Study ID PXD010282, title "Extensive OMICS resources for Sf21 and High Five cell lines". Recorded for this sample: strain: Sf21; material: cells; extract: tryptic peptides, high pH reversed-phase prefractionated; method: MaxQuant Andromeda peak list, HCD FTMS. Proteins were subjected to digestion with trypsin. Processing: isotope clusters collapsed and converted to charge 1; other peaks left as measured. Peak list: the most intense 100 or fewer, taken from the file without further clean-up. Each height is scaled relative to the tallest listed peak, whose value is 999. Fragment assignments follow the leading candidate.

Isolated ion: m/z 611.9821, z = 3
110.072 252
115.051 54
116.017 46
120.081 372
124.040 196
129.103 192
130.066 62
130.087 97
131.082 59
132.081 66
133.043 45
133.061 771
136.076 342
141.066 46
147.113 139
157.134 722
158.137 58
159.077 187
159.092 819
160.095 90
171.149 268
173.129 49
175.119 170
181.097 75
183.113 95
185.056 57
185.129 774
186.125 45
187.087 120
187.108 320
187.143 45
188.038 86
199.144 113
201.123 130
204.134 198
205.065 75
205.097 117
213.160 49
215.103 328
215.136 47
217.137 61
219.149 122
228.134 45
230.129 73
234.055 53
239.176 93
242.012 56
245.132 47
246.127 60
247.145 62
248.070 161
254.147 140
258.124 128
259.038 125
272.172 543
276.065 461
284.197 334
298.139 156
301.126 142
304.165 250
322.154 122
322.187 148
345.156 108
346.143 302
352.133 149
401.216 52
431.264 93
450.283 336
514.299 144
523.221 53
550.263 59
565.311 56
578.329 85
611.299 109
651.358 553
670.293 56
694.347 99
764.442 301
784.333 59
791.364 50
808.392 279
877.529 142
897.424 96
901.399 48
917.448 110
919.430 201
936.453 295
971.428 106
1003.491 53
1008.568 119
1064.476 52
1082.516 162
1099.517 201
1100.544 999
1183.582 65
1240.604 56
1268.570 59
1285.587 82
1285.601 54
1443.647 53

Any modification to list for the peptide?
Yes; oxidation on M7.

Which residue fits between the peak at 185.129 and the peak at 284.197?
The observed gap, 99.068, agrees with the residue mass of valine (V), 99.068.

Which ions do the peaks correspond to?
147.113 = y(1) +K, 204.134 = y(2) +G, 431.264 = y(4) +NL, 578.329 = y(5) +F, 1003.491 = y(9), 1100.544 = y(10) +P, 185.129 = b(2) +AL, 284.197 = b(3) +V, 129.103 = y(1)-H2O, 130.087 = y(1)-NH3, 186.125 = y(2)-H2O, 187.108 = y(2)-NH3, 1183.582 = y(11)-CH4SO, 1240.604 = y(12)-CH4SO, 157.134 = a(2), 304.165 = VFG internal, 352.133 = FGM[Oxidation] internal, 670.293 = PSNSHF internal, 110.072 = immonium H, 120.081 = immonium F, 158.137 = a(2) iso1

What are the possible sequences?
* ALVVFGM[Oxidation]PSNSHFNLGK | 99%

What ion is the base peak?
The ion at m/z 1100.544 is y(10), corresponding to the last 10 residues (PSNSHFNLGK), charge 1+.

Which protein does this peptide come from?
LOW QUALITY PROTEIN: uncharacterized protein LOC118277900 (LOC118277900, A0A9R0DYU8, Spodoptera frugiperda), residues 22 to 38 (shared; other genes: 2).